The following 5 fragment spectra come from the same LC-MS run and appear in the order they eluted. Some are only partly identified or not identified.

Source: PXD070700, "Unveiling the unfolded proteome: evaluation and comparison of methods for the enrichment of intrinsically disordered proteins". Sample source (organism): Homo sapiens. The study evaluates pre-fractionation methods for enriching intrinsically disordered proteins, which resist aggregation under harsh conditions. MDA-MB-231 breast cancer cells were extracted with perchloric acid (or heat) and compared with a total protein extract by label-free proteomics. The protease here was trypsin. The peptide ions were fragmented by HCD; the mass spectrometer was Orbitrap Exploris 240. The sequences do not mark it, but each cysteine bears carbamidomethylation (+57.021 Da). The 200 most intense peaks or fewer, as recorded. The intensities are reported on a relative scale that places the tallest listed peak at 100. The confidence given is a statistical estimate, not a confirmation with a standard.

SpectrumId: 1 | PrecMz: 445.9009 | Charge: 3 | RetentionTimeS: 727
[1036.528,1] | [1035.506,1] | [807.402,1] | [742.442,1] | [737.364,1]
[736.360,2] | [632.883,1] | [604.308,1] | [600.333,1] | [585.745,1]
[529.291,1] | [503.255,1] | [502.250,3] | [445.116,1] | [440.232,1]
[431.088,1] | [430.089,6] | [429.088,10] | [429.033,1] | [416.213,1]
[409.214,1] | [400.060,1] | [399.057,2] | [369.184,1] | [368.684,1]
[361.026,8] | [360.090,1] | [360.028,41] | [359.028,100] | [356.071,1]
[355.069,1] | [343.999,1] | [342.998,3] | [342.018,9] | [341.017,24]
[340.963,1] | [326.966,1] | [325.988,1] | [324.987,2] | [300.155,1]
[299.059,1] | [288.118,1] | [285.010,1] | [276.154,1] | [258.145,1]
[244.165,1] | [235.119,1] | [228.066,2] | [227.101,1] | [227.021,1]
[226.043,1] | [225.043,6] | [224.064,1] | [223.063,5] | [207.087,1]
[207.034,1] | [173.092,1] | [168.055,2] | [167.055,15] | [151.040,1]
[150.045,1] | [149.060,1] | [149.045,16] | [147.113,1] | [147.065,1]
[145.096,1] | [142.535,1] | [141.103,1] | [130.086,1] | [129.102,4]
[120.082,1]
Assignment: KTADLAPHPEEK
P(correct): 0.60
Observed mass: 1334.681 Da
Labelled peaks: 147.113 = y1 | 276.154 = y2 | 502.250 = y4 | 736.360 = y6 | 368.684 = y6++ | 807.402 = y7 | 1035.506 = y9 | 604.308 = y11++ | 416.213 = b4 | 529.291 = b5 | 600.333 = b6 | 129.102 = y1-H2O | 130.086 = y1-NH3 | 258.145 = y2-H2O | 409.214 = b8-NH3++ | 440.232 = precursor-NH3+++ | 503.255 = y4 iso1 | 737.364 = y6 iso1

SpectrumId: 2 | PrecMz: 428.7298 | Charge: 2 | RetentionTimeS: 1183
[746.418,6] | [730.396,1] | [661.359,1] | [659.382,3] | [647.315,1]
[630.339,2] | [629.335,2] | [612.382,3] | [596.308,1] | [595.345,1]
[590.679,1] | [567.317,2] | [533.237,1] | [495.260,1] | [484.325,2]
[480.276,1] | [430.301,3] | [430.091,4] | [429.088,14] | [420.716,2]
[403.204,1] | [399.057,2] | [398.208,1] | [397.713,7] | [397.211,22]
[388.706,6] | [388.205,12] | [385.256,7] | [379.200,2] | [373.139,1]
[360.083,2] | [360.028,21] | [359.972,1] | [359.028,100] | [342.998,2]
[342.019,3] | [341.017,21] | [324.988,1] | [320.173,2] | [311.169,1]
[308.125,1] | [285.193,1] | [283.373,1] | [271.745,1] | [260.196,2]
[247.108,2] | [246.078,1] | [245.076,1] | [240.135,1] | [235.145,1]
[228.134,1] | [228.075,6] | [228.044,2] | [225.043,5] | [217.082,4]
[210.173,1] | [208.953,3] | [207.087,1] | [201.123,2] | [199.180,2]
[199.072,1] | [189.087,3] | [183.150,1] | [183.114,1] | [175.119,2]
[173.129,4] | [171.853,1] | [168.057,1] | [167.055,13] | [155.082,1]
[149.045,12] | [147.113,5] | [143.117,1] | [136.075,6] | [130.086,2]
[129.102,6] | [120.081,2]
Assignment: DEQVPIR
P(correct): 0.90
Calculated monoisotopic mass: 855.4450 Da
Share of listed intensity explained: 6%
Observed mass: 855.445 Da
Order taken from the database: D1-E2, P5-I6
Labelled peaks: 175.119 = y1 | 385.256 = y3 | 484.325 = y4 | 612.382 = y5 | 245.076 = b2 | 373.139 = b3 | 217.082 = a2

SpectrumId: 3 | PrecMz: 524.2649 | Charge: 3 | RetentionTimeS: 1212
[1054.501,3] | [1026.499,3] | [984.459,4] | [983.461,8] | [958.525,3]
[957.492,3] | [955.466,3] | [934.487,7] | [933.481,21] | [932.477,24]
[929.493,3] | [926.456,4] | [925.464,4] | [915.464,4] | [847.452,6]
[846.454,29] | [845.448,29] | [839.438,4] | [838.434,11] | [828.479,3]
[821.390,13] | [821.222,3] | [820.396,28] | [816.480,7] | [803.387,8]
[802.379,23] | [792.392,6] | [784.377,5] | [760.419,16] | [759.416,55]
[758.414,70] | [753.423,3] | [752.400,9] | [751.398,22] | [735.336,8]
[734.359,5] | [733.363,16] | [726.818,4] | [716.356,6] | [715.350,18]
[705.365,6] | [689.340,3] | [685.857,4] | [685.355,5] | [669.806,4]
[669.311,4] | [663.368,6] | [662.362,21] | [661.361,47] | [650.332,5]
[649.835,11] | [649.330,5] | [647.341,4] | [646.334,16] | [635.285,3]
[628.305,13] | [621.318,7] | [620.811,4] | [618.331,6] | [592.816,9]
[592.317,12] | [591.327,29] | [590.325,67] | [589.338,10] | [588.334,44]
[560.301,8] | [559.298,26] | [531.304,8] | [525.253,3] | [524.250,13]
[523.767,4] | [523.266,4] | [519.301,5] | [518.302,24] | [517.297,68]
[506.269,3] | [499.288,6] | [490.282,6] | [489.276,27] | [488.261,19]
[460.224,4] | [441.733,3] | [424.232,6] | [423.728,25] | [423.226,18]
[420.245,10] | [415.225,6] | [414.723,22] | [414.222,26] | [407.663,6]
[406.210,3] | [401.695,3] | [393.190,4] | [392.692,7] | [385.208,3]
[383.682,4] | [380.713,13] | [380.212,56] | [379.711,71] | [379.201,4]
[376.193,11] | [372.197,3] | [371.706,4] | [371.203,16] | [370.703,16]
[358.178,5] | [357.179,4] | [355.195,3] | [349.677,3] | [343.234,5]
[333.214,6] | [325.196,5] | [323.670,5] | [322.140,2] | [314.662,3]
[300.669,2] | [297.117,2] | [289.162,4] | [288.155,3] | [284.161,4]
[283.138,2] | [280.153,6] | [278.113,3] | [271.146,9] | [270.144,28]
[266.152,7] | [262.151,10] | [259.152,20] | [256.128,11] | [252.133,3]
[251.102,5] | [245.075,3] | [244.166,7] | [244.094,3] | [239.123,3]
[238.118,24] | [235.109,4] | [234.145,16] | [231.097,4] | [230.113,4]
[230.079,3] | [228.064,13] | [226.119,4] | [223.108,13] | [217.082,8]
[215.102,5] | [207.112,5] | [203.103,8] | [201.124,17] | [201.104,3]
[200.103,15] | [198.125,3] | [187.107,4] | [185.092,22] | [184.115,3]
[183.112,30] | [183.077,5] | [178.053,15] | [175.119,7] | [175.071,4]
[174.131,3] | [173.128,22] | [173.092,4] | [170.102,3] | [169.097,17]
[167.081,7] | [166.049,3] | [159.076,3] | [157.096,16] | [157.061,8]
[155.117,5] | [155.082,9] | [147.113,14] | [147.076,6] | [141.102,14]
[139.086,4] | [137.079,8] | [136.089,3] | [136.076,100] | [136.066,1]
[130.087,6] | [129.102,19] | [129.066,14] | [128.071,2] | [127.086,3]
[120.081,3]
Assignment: RPAYASSSYAPSVSK
P(correct): 0.99
Calculated monoisotopic mass: 1569.7787 Da
Share of listed intensity explained: 33%
Observed mass: 1569.773 Da
Order taken from the database: R1-A3
Labelled peaks: 147.113 = y1 | 234.145 = y2 | 333.214 = y3 | 420.245 = y4 | 517.297 = y5 | 259.152 = y5++ | 588.334 = y6 | 751.398 = y7 | 838.434 = y8 | 925.464 = y9 | 325.196 = b3 | 488.261 = b4 | 559.298 = b5 | 280.153 = b5++ | 646.334 = b6 | 323.670 = b6++ | 733.363 = b7 | 820.396 = b8 | 983.461 = b9 | 1054.501 = b10 | 129.102 = y1-H2O | 130.087 = y1-NH3 | 499.288 = y5-H2O | 314.662 = b6-H2O++ | 715.350 = b7-H2O | 358.178 = b7-H2O++ | 802.379 = b8-H2O | 401.695 = b8-H2O++ | 531.304 = a5 | 618.331 = a6 | 705.365 = a7 | 955.466 = a9 | 1026.499 = a10 | 238.118 = int(APS-H2O) | 256.128 = int(APS) | 266.152 = int(PSV-H2O) | 284.161 = int(PSV) | 322.140 = int(YAS) | 355.195 = int(APSV) | 136.076 = Y immonium | 137.079 = Y immonium iso1 | 239.123 = int(APS-H2O) iso1 | 518.302 = y5 iso1 | 519.301 = y5 iso2 | 560.301 = b5 iso1 | 589.338 = y6 iso1 | 647.341 = b6 iso1 | 716.356 = b7-H2O iso1 | 752.400 = y7 iso1 | 803.387 = b8-H2O iso1 | 839.438 = y8 iso1 | 984.459 = b9 iso1

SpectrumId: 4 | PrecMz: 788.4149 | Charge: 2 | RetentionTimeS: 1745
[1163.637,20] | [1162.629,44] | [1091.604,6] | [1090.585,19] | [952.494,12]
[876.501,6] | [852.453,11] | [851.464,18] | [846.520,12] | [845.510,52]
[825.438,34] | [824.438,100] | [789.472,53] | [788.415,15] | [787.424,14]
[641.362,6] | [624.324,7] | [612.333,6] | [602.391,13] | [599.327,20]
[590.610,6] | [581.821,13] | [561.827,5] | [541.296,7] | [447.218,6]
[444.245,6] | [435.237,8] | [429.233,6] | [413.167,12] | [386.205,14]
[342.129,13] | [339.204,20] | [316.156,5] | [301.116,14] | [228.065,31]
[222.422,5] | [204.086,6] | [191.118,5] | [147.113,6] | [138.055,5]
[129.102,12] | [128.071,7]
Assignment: AGGDLPLQPQPGGAAAR
P(correct): 0.90
Calculated monoisotopic mass: 1574.8165 Da
Share of listed intensity explained: 43%
Observed mass: 1574.815 Da
Order taken from the database: A1-D4, P6-L7, P9-Q10, P11-R17
Labelled peaks: 599.327 = y7 | 824.438 = y9 | 952.494 = y10 | 1162.629 = y12 | 581.821 = y12++ | 301.116 = b4 | 788.415 = precursor++ | 339.204 = int(PLQ) | 825.438 = y9 iso1 | 1163.637 = y12 iso1

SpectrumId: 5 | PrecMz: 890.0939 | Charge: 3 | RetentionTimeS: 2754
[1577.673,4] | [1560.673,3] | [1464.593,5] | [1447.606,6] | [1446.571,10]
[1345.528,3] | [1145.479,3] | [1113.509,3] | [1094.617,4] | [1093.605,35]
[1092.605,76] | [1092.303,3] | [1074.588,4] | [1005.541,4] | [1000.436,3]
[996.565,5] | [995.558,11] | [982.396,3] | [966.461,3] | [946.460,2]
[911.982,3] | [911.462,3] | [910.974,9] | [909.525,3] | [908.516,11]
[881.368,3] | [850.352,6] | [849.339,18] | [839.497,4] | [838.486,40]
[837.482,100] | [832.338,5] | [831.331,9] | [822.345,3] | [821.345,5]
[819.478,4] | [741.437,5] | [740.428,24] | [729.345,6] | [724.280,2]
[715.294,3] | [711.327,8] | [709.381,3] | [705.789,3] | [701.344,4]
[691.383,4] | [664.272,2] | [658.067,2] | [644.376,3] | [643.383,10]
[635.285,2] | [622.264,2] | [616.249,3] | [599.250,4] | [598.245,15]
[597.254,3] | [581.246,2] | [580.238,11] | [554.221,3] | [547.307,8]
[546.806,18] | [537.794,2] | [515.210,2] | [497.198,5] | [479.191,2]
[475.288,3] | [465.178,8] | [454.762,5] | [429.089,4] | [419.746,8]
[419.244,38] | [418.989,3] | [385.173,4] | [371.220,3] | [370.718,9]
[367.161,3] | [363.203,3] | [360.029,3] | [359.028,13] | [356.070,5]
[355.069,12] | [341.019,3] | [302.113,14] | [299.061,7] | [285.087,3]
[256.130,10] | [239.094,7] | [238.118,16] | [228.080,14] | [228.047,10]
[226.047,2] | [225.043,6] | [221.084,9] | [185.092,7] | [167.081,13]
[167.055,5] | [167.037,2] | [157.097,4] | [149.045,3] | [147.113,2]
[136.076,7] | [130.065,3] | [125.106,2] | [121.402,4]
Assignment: WDYPEGTPNGGSTTLPSAPPPASAGLK
P(correct): 0.90
Calculated monoisotopic mass: 2667.2817 Da
Share of listed intensity explained: 66%
Observed mass: 2667.260 Da
Order taken from the database: W1-D2, P4-T7, P8-L15, P21-A22, S23-L26
Labelled peaks: 147.113 = y1 | 475.288 = y5 | 643.383 = y7 | 740.428 = y8 | 370.718 = y8++ | 837.482 = y9 | 419.244 = y9++ | 908.516 = y10 | 454.762 = y10++ | 995.558 = y11 | 1092.605 = y12 | 546.806 = y12++ | 302.113 = b2 | 465.178 = b3 | 849.339 = b7 | 819.478 = y9-H2O | 1074.588 = y12-H2O | 537.794 = y12-H2O++ | 831.331 = b7-H2O | 1345.528 = b13-NH3 | 1446.571 = b14-NH3 | 821.345 = a7 | 157.097 = int(PS-CO) | 167.081 = int(PS-H2O) | 185.092 = int(PS) | 238.118 = int(GTP-H2O) | 256.130 = int(GTP) | 363.203 = int(APPP) | 385.173 = int(PEGT) | 136.076 = Y immonium | 371.220 = y8++ iso1 | 419.746 = y9++ iso1 | 547.307 = y12++ iso1 | 741.437 = y8 iso1 | 822.345 = a7 iso1 | 832.338 = b7-H2O iso1 | 838.486 = y9 iso1 | 909.525 = y10 iso1 | 996.565 = y11 iso1 | 1093.605 = y12 iso1 | 1094.617 = y12 iso2